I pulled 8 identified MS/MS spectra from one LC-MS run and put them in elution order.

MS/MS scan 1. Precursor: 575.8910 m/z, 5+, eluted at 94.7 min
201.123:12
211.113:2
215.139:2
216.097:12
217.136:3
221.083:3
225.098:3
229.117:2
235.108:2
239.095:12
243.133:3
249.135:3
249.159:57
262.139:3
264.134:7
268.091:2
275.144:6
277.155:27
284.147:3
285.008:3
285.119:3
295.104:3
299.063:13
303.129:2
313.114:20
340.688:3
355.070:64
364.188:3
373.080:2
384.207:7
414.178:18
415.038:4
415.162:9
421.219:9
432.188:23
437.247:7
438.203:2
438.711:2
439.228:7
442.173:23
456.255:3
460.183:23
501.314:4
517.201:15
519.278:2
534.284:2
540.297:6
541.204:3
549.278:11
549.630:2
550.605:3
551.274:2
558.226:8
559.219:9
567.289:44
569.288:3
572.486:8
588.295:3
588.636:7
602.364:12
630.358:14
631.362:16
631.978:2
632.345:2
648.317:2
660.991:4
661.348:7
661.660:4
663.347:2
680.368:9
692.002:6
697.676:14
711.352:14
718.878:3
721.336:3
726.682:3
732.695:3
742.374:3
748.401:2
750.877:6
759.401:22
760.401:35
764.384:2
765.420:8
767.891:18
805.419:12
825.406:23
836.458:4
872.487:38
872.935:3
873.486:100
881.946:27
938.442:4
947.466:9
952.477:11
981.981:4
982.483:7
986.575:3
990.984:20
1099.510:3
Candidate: HSLTQISQSMLDLC[+57.0215]DEKLKEKEDK
Estimated confidence: almost certain, 99%
Close rivals: nothing close
Monoisotopic mass: 2874.4103 Da
Fragment assignments: 211.113 (b4-H2O++), 225.098 (b2+), 262.139 (y2+), 275.144 (b5-H2O++), 284.147 (b5++), 285.119 (internal SQS-H2O), 303.129 (internal SQS), 340.688 (b6++), 384.207 (b7++), 421.219 (y10+++), 439.228 (b4+), 519.278 (y4+), 549.278 (b5-H2O+), 550.605 (y13+++), 567.289 (b5+), 572.486 (prec-NH3^5), 588.295 (y14+++), 631.978 (y15+++), 648.317 (y5+), 660.991 (y16+++), 663.347 (b6-NH3+), 680.368 (b6+), 711.352 (y11++), 732.695 (y18+++), 767.891 (y12++), 825.406 (y13++), 872.935 (y14-H2O++), 881.946 (y14++), 947.466 (y15++), 981.981 (y16-H2O++), 982.483 (b9+), 990.984 (y16++)

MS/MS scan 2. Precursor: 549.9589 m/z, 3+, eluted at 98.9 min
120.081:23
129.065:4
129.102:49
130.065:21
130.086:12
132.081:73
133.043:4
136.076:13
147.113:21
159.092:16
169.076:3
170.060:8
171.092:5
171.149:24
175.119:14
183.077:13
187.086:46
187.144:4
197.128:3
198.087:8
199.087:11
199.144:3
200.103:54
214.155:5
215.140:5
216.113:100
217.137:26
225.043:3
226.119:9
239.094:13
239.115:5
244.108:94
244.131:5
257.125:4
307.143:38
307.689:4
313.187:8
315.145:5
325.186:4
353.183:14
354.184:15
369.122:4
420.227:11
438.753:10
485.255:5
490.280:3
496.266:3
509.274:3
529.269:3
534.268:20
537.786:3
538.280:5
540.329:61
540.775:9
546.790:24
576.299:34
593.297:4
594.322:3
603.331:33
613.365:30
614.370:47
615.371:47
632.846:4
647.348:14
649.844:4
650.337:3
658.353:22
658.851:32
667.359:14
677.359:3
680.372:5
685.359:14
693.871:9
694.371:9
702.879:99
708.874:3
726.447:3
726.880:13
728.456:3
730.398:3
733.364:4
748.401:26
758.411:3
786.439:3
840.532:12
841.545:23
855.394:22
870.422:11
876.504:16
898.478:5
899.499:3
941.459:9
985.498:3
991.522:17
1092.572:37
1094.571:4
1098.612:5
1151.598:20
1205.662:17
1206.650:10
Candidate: GWAQLTDKTLNLC[+57.0215]K
Estimated confidence: almost certain, 99%
Close rivals: nothing close
Monoisotopic mass: 1646.8450 Da
Fragment assignments: 129.102 (y1-H2O+), 130.086 (y1-NH3+), 133.043 (Imm-C(cam)), 147.113 (y1+), 159.092 (Imm-W), 187.144 (internal LT-CO), 197.128 (internal LT-H2O), 200.103 (internal AQ), 215.140 (internal LT), 216.113 (a2+), 244.108 (b2+), 244.131 (internal DK), 307.143 (y2+), 313.187 (internal AQL), 315.145 (b3+), 420.227 (y3+), 438.753 (y7++), 496.266 (y8++), 534.268 (y4+), 537.786 (y9-H2O++), 538.280 (b5-H2O+), 546.790 (y9++), 594.322 (y10-H2O++), 603.331 (y10++), 647.348 (y5+), 658.353 (y11-H2O++), 658.851 (y11-NH3++), 667.359 (y11++), 693.871 (y12-H2O++), 694.371 (y12-NH3++), 702.879 (y12++), 730.398 (y6-H2O+), 748.401 (y6+), 876.504 (y7+), 991.522 (y8+), 1092.572 (y9+), 1205.662 (y10+)

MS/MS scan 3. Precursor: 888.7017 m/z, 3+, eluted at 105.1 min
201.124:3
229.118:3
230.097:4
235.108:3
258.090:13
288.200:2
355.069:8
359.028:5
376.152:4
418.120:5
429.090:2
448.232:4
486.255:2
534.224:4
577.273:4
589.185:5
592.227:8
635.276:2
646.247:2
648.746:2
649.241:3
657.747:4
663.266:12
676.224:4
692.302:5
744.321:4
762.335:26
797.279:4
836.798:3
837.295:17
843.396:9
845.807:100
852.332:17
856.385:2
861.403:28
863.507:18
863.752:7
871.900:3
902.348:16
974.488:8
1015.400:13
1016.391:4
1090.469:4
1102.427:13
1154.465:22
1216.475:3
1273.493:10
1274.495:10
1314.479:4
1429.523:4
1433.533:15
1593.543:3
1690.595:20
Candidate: DIM[+15.9949]TDAVVIPC[+57.0215]C[+57.0215]GNSYC[+57.0215]DEC[+57.0215]IR
Estimated confidence: almost certain, 99%
Close rivals: nothing close
Monoisotopic mass: 2663.0794 Da
Fragment assignments: 201.124 (a2+), 229.118 (b2+), 230.097 (internal PC[+57.0215]-CO), 258.090 (internal PC[+57.0215]), 288.200 (y2+), 376.152 (b3+), 418.120 (internal PC[+57.0215]C[+57.0215]), 448.232 (y3+), 577.273 (y4+), 589.185 (internal PC[+57.0215]C[+57.0215]GN), 592.227 (b5+), 663.266 (b6+), 692.302 (y5+), 744.321 (b7-H2O+), 762.335 (b7+), 797.279 (y12++), 836.798 (y13-H2O++), 837.295 (y13-NH3++), 843.396 (b8-H2O+), 845.807 (y13++), 852.332 (y6+), 861.403 (b8+), 902.348 (y14++), 974.488 (b9+), 1015.400 (y7+), 1102.427 (y8+), 1216.475 (y9+), 1273.493 (y10+), 1274.495 (y10+ M+1), 1433.533 (y11+), 1593.543 (y12+), 1690.595 (y13+)

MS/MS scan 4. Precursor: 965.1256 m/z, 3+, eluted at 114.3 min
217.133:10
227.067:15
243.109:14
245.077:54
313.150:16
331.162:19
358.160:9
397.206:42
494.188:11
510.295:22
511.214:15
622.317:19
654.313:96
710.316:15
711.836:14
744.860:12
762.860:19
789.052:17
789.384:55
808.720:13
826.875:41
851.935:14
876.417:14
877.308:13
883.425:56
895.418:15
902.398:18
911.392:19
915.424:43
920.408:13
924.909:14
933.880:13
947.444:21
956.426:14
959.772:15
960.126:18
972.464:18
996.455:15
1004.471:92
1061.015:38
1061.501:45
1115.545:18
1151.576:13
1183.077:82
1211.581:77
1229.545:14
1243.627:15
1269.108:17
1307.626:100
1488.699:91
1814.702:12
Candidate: EDLNGPFLNQLETDPSLDM[+15.9949]KEQSTR
Estimated confidence: almost certain, 99%
Close rivals: nothing close
Monoisotopic mass: 2892.3447 Da
Fragment assignments: 227.067 (b2-H2O+), 243.109 (internal NQ), 245.077 (b2+), 358.160 (b3+), 511.214 (b5-H2O+), 622.317 (y11-CH4SO++), 654.313 (y11++), 711.836 (y12++), 826.875 (y14++), 883.425 (y15++), 895.418 (y7+), 947.444 (y16++), 972.464 (y17-CH4SO++), 1004.471 (y17++), 1061.015 (y18++), 1183.077 (y20++), 1211.581 (y21++), 1243.627 (y11-CH4SO+), 1307.626 (y11+)

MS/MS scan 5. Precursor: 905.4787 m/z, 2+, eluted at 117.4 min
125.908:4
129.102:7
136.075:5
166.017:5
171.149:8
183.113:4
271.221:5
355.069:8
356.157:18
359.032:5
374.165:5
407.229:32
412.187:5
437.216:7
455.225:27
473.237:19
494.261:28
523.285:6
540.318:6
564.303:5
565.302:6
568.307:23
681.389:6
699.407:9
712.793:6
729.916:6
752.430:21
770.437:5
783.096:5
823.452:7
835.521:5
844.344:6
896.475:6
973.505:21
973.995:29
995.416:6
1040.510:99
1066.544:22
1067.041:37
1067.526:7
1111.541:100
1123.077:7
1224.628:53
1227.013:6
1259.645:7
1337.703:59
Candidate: GASGTVLLAGSSLMASPYK
Estimated confidence: highly likely, 90%
Close rivals: nothing close
Monoisotopic mass: 1808.9342 Da
Fragment assignments: 129.102 (y1-H2O+), 136.075 (Imm-Y), 356.157 (b5-H2O+), 374.165 (b5+), 407.229 (y3+), 455.225 (b6-H2O+), 473.237 (b6+), 494.261 (y4+), 565.302 (y5+), 568.307 (b7-H2O+), 681.389 (b8-H2O+), 699.407 (b8+), 752.430 (b9-H2O+), 770.437 (b9+), 896.475 (prec-H2O++), 1040.510 (y10+), 1111.541 (y11+), 1224.628 (y12+), 1337.703 (y13+)

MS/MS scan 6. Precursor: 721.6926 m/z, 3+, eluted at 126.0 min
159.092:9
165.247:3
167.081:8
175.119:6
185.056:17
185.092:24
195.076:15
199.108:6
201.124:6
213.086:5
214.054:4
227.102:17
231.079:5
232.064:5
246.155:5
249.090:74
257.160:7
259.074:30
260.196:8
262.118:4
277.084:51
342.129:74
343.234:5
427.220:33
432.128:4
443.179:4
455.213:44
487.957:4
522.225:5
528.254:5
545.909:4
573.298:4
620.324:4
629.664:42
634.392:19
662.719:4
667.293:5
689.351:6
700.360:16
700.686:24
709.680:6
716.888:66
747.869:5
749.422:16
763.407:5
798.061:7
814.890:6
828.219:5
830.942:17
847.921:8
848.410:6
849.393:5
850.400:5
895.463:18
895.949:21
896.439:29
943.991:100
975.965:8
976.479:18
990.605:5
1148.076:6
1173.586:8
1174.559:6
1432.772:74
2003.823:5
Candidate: M[+15.9949]EPEDIPTDELKDFNIIK
Estimated confidence: highly likely, 90%
Close rivals: nothing close
Monoisotopic mass: 2162.0453 Da
Fragment assignments: 199.108 (internal PT), 213.086 (b2-CH4SO+), 227.102 (internal EP), 249.090 (a2+), 259.074 (b2-H2O+), 260.196 (y2+), 262.118 (internal FN), 277.084 (b2+), 342.129 (internal PED), 427.220 (internal DIPT), 443.179 (internal PTDE), 455.213 (internal PEDI), 629.664 (y16+++), 634.392 (y5+), 667.293 (b6-CH4SO+), 700.360 (prec-CH4SO+++), 716.888 (y12++), 749.422 (y6+), 830.942 (y14++), 895.463 (y15++), 943.991 (y16++), 990.605 (y8+), 1432.772 (y12+)

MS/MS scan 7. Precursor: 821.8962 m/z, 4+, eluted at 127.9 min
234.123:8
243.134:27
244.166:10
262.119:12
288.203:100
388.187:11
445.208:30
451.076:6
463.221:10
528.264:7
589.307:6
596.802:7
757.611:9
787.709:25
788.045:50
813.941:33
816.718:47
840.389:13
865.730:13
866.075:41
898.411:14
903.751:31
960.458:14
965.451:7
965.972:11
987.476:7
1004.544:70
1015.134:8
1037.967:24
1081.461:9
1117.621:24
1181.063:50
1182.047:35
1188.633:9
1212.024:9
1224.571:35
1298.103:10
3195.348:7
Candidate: EIYGINFSPNGYHIATGSGDNTC[+57.0215]KVWDLR
Estimated confidence: highly likely, 90%
Close rivals: nothing close
Monoisotopic mass: 3283.5357 Da
Fragment assignments: 234.123 (internal NF-CO), 243.134 (b2+), 262.119 (internal NF), 288.203 (y2+), 388.187 (b3-H2O+), 445.208 (b4-H2O+), 463.221 (b4+), 589.307 (y4+), 787.709 (y21+++), 788.045 (y21+++ M+1), 816.718 (y22+++), 840.389 (y15++), 865.730 (y23+++), 903.751 (y24+++), 960.458 (y26+++), 965.451 (y17++), 1181.063 (y21++), 1224.571 (y22++), 1298.103 (y23++)

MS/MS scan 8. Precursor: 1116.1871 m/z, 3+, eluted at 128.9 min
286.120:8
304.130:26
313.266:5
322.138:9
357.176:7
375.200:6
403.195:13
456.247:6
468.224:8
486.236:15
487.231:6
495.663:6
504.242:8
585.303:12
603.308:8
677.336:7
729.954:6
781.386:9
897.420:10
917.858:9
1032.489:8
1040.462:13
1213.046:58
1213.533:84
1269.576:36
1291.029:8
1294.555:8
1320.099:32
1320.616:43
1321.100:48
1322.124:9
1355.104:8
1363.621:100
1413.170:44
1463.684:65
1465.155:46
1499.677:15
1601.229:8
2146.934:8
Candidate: FSSVTVSTIDEEEEEIEAREVADSYAQNAK
Estimated confidence: highly likely, 90%
Close rivals: nothing close
Monoisotopic mass: 3345.5372 Da
Fragment assignments: 304.130 (b3-H2O+), 322.138 (b3+), 403.195 (b4-H2O+), 486.236 (internal EARE), 504.242 (b5-H2O+), 603.308 (b6-H2O+), 677.336 (y6-NH3+), 781.386 (y7+), 897.420 (y16++), 1213.046 (y21++), 1269.576 (y22++), 1320.099 (y23++), 1355.104 (y24-NH3++), 1363.621 (y24++), 1413.170 (y25++), 1463.684 (y26++), 1499.677 (b27-NH3++)

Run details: The sample under study is from Homo sapiens. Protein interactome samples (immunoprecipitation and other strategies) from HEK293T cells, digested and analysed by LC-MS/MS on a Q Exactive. Experimental condition: strain: HEK293T; material: cells. For digestion, trypsin was used. Precursors were fragmented using HCD.